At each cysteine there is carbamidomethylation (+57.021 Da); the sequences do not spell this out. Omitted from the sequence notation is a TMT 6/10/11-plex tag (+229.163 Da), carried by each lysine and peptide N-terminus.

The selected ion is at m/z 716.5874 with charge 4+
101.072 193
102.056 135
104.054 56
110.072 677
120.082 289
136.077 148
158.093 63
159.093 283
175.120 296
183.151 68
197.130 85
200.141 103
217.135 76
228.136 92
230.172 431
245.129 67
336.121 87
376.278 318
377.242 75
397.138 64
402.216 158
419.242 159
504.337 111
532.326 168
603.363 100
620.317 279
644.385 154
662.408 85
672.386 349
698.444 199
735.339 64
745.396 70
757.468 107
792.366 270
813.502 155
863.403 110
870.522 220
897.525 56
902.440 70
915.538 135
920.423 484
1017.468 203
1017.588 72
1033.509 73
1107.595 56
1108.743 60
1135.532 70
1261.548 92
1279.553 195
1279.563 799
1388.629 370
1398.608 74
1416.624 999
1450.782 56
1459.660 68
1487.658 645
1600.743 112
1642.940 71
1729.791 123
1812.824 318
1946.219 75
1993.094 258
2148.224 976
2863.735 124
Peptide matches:
* FWHSDDFDHALETLGAGDSNPFR - high
Elemental formula: C126[13C]4H180N33[15N]O40; Theoretical neutral mass: 2862.3201 Da; Share of listed intensity explained: 63%; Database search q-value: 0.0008; Protein: Biopolymer transport protein ExbB (exbB1, Q0K8Q1); Protein's organism: Cupriavidus necator; Neutral mass: 2862.320 Da; Order taken from the database: W2-D5, F7-D8, S19-N20, P21-F22
Fragment ions: 175.120 y1, 419.242 y3, 620.317 y5, 735.339 y6, 792.366 y7, 863.403 y8, 920.423 y9, 1033.509 y10, 377.242 b1, 902.440 b5, 1017.468 b6, 1279.563 b8, 1416.624 b9, 1487.658 b10, 1600.743 b11, 1729.791 b12, 158.093 y1-NH3, 402.216 y3-NH3, 1261.548 b8-H2O, 1398.608 b9-H2O, 1812.824 b13-H2O, 672.386 a3, 1388.629 a9, 1459.660 a10, 217.135 internal PF-CO, 245.129 internal PF, 102.056 imm. E, 110.072 imm. H, 120.082 imm. F, 159.093 imm. W, 230.172 whole tag

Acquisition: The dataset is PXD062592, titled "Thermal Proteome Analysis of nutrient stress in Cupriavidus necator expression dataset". Sampled organism(s): Cupriavidus necator H16. Experimental condition: strain: H16; material: cells. The protein sample was treated with trypsin for digestion. Instrument of acquisition: Q Exactive. Where isotope peaks gave a fragment's charge, it was converted to its singly charged m/z.